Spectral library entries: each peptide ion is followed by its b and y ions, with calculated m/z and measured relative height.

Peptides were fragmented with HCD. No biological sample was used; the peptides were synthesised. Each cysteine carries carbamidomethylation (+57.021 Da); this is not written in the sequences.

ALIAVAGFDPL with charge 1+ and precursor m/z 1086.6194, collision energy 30
185.128	27	b2
229.155	77	y2
298.213	69	b3
344.182	17	y3
369.250	100	b4
468.318	34	b5
539.355	10	b6
596.377	11	b7
619.309	8	y6
743.445	3	b8

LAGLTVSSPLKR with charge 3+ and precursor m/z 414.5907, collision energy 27
175.119	10	y1
185.128	43	b2
242.150	21	b3
257.179	8	y4(2+)
300.695	4	y5(2+)
303.214	2	y2
344.211	11	y6(2+)
355.234	1	b4
393.745	19	y7(2+)
416.298	2	y3
444.269	65	y8(2+)
456.282	1	b5
500.811	13	y9(2+)
513.351	23	y4
529.322	100	y10(2+)
564.840	74	y11(2+)
600.383	21	y5
687.415	75	y6
786.483	22	y7
887.531	17	y8

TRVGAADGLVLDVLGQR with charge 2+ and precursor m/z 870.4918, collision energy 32
175.119	30	y1
258.156	11	b2
303.178	11	y2
357.224	3	b3
360.199	7	y3
421.230	2	b9(2+)
470.764	3	b10(2+)
473.283	7	y4
485.283	3	b5
556.320	4	b6
572.352	95	y5
584.820	7	b12(2+)
634.354	2	b13(2+)
671.347	100	b7
687.378	8	y6
728.369	4	b8
783.436	2	b16(2+)
800.462	8	y7
819.968	5	y16(2+)
841.453	10	b9
899.531	8	y8
940.521	10	b10
1012.615	4	y9
1053.605	5	b11
1069.636	72	y10
1168.632	64	b12
1184.663	11	y11
1255.700	8	y12
1267.700	8	b13
1326.738	4	y13
1380.785	7	b14
1383.759	12	y14
1437.806	5	b15
1482.828	11	y15
1565.865	5	b16

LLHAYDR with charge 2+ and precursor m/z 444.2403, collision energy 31
175.119	16	y1
227.175	2	b2
290.146	2	y2
331.156	100	y5(2+)
364.234	9	b3
387.698	12	y6(2+)
453.209	17	y3
524.246	56	y4
661.305	36	y5
774.389	4	y6

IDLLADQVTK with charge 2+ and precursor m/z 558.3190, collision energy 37
147.113	10	y1
229.118	100	b2
248.160	35	y2
342.202	46	b3
347.229	21	y3
475.287	23	y4
590.314	29	y5
661.352	92	y6
774.436	55	y7
887.520	28	y8
1002.547	29	y9

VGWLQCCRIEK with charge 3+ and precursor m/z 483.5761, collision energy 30
147.113	10	y1
157.097	9	b2
276.155	4	y2
343.176	5	b3
389.239	2	y3
433.205	4	y6(2+)
497.234	19	y7(2+)
545.341	1	y4
553.776	53	y8(2+)
646.816	26	y9(2+)
675.326	100	y10(2+)
705.371	6	y5
865.402	22	y6
993.460	23	y7
1106.545	12	y8

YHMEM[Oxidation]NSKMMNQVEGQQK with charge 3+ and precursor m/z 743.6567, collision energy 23
301.130	63	b2
432.170	11	b3
460.251	16	y4
584.733	11	b9(2+)
589.294	21	y5
650.253	11	b10(2+)
688.362	16	y6
707.275	11	b11(2+)
771.304	11	b12(2+)
816.421	11	y7
820.838	11	b13(2+)
885.359	11	b14(2+)
899.400	16	y15(2+)
930.464	11	y8
964.920	100	y16(2+)
977.899	11	b16(2+)
1041.929	11	b17(2+)

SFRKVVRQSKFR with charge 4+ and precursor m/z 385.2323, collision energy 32
175.119	18	y1
235.108	2	b2
260.156	1	b4(2+)
309.690	9	b5(2+)
322.187	38	y2
340.542	2	y8(3+)
359.224	3	b6(2+)
391.209	6	b3
406.247	4	b10(3+)
411.241	9	y6(2+)
435.274	25	y10(3+)
437.275	5	b7(2+)
450.282	6	y3
455.270	1	b11(3+)
460.775	64	y7(2+)
484.297	100	y11(3+)
501.304	6	b8(2+)
510.309	28	y8(2+)
519.304	22	b4
537.314	7	y4
544.820	4	b9(2+)
574.357	16	y9(2+)
608.867	5	b10(2+)
618.372	2	b5
665.373	8	y5

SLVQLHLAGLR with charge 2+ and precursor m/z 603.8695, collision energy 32
175.119	15	y1
201.123	77	b2
288.203	2	y2
300.192	24	b3
333.706	16	y6(2+)
345.224	15	y3
390.248	10	y7(2+)
416.262	32	y4
428.250	17	b4
454.277	17	y8(2+)
503.811	57	y9(2+)
529.346	43	y5
541.334	7	b5
560.353	8	y10(2+)
666.405	100	y6
678.393	9	b6
779.489	61	y7
791.477	5	b7
862.515	3	b8
907.547	61	y8
919.536	2	b9
1006.616	24	y9